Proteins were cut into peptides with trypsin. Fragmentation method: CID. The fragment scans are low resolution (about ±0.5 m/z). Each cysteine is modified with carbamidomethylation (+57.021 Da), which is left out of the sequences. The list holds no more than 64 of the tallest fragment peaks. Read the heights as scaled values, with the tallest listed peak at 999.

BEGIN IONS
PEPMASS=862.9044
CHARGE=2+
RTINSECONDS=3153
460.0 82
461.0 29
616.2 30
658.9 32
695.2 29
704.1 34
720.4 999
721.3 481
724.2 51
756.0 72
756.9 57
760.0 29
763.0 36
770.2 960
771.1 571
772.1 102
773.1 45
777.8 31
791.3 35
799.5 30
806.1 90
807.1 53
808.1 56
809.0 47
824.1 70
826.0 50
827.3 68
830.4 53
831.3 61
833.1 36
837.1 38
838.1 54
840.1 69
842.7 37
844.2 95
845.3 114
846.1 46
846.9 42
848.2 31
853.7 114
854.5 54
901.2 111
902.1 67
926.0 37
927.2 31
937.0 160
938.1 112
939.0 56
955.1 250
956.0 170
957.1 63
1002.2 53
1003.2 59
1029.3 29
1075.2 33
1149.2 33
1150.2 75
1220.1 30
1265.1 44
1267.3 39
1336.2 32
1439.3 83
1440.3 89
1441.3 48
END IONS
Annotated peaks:
* 770.2 = y(8)
* 771.1 = y(8) isotope
* 955.1 = b(8)
* 956.0 = b(8) isotope
* 937.0 = b(8)-H2O
* 853.7 = precursor-H2O++
* 938.1 = b(8)-H2O isotope
* 901.2 = y(9)
* 806.1 = b(7)-H2O
* 460.0 = y(4)
* 824.1 = b(7)
* 902.1 = y(9) isotope
* 807.1 = b(7)-H2O isotope
* 616.2 = y(6)
* 695.2 = a(6)
* 461.0 = y(4) isotope
Sequences that fit: {"LFEDAM(ox)TMPGGVGEVR": 0.98}
Modified residues: oxidation on M6; Formula: C73H117N19O25S2; Calculated monoisotopic mass: 1723.7909 Da; Error: +1.9 ppm; Matched intensity: 43%; Cleavages seen: 4 of 15; Neutral mass: 1723.794 Da